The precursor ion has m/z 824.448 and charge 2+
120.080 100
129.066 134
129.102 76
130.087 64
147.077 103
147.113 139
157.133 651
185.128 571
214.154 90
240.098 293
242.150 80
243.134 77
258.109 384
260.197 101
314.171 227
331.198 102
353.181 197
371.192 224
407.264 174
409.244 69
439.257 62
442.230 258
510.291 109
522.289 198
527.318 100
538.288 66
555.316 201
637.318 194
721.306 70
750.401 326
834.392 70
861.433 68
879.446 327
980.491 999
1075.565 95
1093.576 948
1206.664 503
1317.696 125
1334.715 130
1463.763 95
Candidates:
1) ALEQLLTELDDFLK: 0.99
Formula: C75H122N16O25; Calculated monoisotopic mass: 1646.8767 Da; Explained intensity: 92%; Bonds covered: 12 of 13; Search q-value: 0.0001; Protein match: Actin filament-associated protein 1-like 2 (AFAP1L2, Q8N4X5)
Peak identities: 147.11 [y1], 260.20 [y2], 407.26 [y3], 522.29 [y4], 637.32 [y5], 750.40 [y6], 879.45 [y7], 980.49 [y8], 1093.58 [y9], 1206.66 [y10], 1334.72 [y11], 1463.76 [y12], 185.13 [b2], 314.17 [b3], 442.23 [b4], 555.32 [b5], 129.10 [y1-H2O], 130.09 [y1-NH3], 861.43 [y7-H2O], 1075.57 [y9-H2O], 1317.70 [y11-NH3], 538.29 [b5-NH3], 157.13 [a2], 527.32 [a5], 214.15 [internal QL-CO], 240.10 [internal EQ-H2O], 242.15 [internal QL], 243.13 [internal LE], 258.11 [internal EQ], 353.18 [internal LEQ-H2O], 371.19 [internal LEQ], 120.08 [Imm-F]

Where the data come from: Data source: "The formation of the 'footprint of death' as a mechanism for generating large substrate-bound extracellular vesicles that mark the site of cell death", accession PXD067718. Source organism: Homo sapiens. Sample conditions: strain: A431; treatment: BH3-mimetic cocktail (ABT-737 plus S63845); dose: 2.5 µM ABT-737, 0.5 µM S63845. Proteolysis was carried out with trypsin. Instrument used: Orbitrap Eclipse. Fragmentation used: HCD.